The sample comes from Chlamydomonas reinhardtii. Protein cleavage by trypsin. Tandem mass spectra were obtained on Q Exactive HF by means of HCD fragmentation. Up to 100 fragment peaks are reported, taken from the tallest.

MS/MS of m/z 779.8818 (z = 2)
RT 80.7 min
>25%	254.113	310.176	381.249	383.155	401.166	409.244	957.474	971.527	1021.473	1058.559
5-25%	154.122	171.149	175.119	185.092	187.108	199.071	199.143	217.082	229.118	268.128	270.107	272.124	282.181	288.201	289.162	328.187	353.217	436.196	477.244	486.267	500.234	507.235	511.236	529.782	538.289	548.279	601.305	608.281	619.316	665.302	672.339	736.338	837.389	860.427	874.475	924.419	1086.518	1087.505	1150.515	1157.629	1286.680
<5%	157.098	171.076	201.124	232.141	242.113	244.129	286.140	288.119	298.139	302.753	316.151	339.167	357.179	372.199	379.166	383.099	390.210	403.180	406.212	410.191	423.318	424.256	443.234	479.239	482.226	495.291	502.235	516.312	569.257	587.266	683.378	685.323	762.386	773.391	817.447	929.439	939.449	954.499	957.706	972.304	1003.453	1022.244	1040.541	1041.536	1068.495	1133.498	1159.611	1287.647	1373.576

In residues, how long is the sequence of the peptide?
A total of 16 residues.

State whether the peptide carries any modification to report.
Yes, the peptide has cyclisation to pyroglutamate on the N-terminus and oxidation on M14.

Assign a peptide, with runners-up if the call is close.
[Gln->pyro-Glu]-QVVVEPSTAGTAGM[Oxidation]GR [0.99]

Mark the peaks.
957.474 -> y11-CH4SO, 1021.473 -> y11, 310.176 -> b3, 409.244 -> b4, 381.249 -> a4, 665.302 -> y7, 1150.515 -> y12, 1086.518 -> y12-CH4SO, 511.236 -> y11(2+), 736.338 -> y8, 601.305 -> y7-CH4SO, 175.119 -> y1, 837.389 -> y9, 924.419 -> y10, 282.181 -> a3, 672.339 -> y8-CH4SO, 436.196 -> y4, 268.128 -> int(PST-H2O), 328.187 -> int(VVE), 507.235 -> y5, 608.281 -> y6, 538.289 -> b5, 232.141 -> y2, 773.391 -> y9-CH4SO, 1003.453 -> y11-H2O, 410.191 -> y9-H2O(2+), 502.235 -> y11-H2O(2+), 479.239 -> y11-CH4SO(2+), 286.140 -> int(PST), 443.234 -> y5-CH4SO, 372.199 -> y4-CH4SO, 357.179 -> int(PSTA), 1133.498 -> y12-NH3

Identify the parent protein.
RRM domain-containing protein (CHLRE_07g338900v5, A0A2K3DKE3), residues 399 to 414.